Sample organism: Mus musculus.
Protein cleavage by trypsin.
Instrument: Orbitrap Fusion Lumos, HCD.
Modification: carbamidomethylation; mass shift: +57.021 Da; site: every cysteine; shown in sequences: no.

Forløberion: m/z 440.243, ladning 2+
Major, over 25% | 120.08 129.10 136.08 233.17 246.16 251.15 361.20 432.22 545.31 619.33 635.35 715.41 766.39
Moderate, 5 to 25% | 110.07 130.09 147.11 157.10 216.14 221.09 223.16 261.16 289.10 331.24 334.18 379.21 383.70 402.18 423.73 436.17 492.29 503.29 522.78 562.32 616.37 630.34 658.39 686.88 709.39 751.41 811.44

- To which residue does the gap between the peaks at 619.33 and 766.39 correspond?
  Difference 147.06, in line with phenylalanine (F) (residue mass 147.07).

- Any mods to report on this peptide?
  No, none to report.

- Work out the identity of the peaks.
  147.11 -> y1+; 331.24 -> y3+; 619.33 -> y5+; 766.39 -> y6+; 383.70 -> y6++; 261.16 -> b2+; 129.10 -> y1-H2O+; 130.09 -> y1-NH3+; 233.17 -> a2+; 402.18 -> CQL internal; 436.17 -> FCQ internal; 120.08 -> F immonium

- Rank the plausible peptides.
  LFCQLAK (0.98)
Further peaks fit a co-eluting peptide: YGILADAR (2+, m/z 439.74): 221.09 -> b2+; 246.16 -> y2+; 334.18 -> b3+; 432.22 -> y4+; 545.31 -> y5+; 658.39 -> y6+; 715.41 -> y7+